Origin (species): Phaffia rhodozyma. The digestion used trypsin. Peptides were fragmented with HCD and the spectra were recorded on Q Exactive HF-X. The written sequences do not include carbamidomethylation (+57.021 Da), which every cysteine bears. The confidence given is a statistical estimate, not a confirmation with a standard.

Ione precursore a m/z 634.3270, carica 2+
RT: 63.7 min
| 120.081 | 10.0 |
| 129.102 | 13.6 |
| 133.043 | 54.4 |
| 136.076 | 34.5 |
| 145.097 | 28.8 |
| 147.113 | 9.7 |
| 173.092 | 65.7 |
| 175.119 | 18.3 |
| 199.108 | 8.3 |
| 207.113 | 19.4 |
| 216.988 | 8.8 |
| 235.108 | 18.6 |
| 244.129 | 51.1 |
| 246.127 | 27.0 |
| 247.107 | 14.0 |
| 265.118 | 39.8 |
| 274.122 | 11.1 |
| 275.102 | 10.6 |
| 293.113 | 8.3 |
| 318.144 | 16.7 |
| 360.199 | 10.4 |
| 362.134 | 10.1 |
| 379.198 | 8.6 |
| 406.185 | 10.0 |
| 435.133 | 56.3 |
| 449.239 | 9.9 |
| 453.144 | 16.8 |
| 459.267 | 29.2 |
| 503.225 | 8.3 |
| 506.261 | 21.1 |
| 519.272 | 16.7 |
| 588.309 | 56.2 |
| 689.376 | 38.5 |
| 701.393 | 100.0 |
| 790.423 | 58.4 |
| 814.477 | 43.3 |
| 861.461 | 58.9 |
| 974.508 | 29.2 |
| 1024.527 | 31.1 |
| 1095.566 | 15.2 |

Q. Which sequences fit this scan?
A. {"TAAYATGLLCAR": 0.99}

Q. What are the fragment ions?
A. 133.043 [immonium C(cam)]; 136.076 [immonium Y]; 145.097 [a2]; 173.092 [b2]; 175.119 [y1]; 244.129 [b3]; 406.185 [y3]; 519.272 [y4]; 689.376 [y6]; 790.423 [y7]; 861.461 [y8]; 1024.527 [y9]; 1095.566 [y10]

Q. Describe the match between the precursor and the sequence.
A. The mass error is +0.3 ppm, as the calculated m/z is 634.3268.

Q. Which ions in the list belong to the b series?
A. b2 and b3.

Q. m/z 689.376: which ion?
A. m/z: 689.376 | Ion: y6 | Description: the last 6 residues (GLLCAR), charge 1+